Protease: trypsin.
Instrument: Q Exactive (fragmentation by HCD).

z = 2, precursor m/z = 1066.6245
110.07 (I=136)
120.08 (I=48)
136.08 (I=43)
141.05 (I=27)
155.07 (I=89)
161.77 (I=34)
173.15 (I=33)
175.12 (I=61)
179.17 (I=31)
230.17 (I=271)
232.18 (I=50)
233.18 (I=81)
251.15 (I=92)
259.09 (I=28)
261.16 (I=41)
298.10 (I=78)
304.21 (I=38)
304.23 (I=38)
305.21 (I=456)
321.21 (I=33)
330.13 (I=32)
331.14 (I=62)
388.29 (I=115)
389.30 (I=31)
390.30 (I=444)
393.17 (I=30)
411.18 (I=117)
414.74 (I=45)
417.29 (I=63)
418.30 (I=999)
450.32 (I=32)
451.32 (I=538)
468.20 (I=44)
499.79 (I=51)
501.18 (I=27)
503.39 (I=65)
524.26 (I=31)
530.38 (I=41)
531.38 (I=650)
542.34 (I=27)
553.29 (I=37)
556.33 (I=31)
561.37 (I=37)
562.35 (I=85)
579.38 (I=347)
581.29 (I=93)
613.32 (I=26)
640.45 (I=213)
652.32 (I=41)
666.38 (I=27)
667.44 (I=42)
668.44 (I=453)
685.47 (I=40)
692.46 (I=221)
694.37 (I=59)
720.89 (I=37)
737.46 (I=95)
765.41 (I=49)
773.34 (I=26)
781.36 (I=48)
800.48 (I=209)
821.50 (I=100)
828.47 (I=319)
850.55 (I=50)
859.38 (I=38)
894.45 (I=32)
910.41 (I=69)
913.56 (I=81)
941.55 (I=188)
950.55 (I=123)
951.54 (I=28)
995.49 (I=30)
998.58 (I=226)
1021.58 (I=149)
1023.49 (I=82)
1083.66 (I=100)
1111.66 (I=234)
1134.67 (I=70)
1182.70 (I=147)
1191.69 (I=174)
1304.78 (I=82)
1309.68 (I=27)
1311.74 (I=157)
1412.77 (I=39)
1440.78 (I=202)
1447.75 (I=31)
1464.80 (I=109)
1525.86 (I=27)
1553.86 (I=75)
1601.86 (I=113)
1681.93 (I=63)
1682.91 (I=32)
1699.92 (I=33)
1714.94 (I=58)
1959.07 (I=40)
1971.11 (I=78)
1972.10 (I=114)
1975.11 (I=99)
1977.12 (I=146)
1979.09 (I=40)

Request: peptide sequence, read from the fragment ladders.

The 2+ precursor at m/z 1066.6245 corresponds to a neutral mass of 2131.234 Da.

y series, C-terminal end first, starting from the mass of water plus a proton (19.018):
y1 451.32: +432.30 = K(+304.21)
y2 579.38: +128.06 = Q
y3 692.46: +113.08 = L/I
y4 821.50: +129.04 = E
y5 950.55: +129.05 = E
y6 1021.58: +71.03 = A
y7 1134.67: +113.09 = L/I
y8 1191.69: +57.02 = G
y9 1304.78: +113.09 = L/I
y10 1464.80: +160.02 = C(+57.02)
y11 1601.86: +137.06 = H
y12 1714.94: +113.08 = L/I
Taking the last y ion from MH+ leaves 417.30 = L/I with the terminal +304.21

For the b series, read from the N-terminus and start from a proton (1.007):
b1 418.30: +417.29 = L/I with the terminal +304.21
b2 531.38: +113.08 = L/I
b3 668.44: +137.06 = H
b4 828.47: +160.03 = C(+57.02)
b5 941.55: +113.08 = L/I
b6 998.58: +57.03 = G
b7 1111.66: +113.08 = L/I
b8 1182.70: +71.04 = A
b9 1311.74: +129.04 = E
b10 1440.78: +129.04 = E
b11 1553.86: +113.08 = L/I
b12 1681.93: +128.07 = Q
Subtracting water and the last b ion from MH+: 432.30 = K(+304.21)

Record: peptide (+304.21)-ILHC(+57.02)LGLAEEIQK(+304.21), matched; mass 2131.232 Da, calculated. The mass differences alone cannot distinguish L from I.

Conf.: 99%
Peaks accounted for:
- y1, 451.32
- y2, 579.38
- y3, 692.46
- y4, 821.50
- y5, 950.55
- y6, 1021.58
- y7, 1134.67
- y8, 1191.69
- y9, 1304.78
- y10, 1464.80
- y11, 1601.86
- y12, 1714.94
- b1, 418.30
- b2, 531.38
- b3, 668.44
- b4, 828.47
- b5, 941.55
- b6, 998.58
- b6++, 499.79
- b7, 1111.66
- b7++, 556.33
- b8, 1182.70
- b9, 1311.74
- b10, 1440.78
- b10++, 720.89
- b11, 1553.86
- b12, 1681.93
- y2-H2O, 561.37
- y2-NH3, 562.35
- a1, 390.30
- a2, 503.39
- a3, 640.45
- a4, 800.48
- a5, 913.56
- a7, 1083.66
- internal LH, 251.15
- internal EE, 259.09
- internal HC(+57.02), 298.10
- internal AEE, 330.13
- internal C(+57.02)LG, 331.14
- internal LHC(+57.02), 411.18
- internal HC(+57.02)LG, 468.20
- internal LHC(+57.02)L, 524.26
- Imm-H, 110.07
- tag ion, 305.21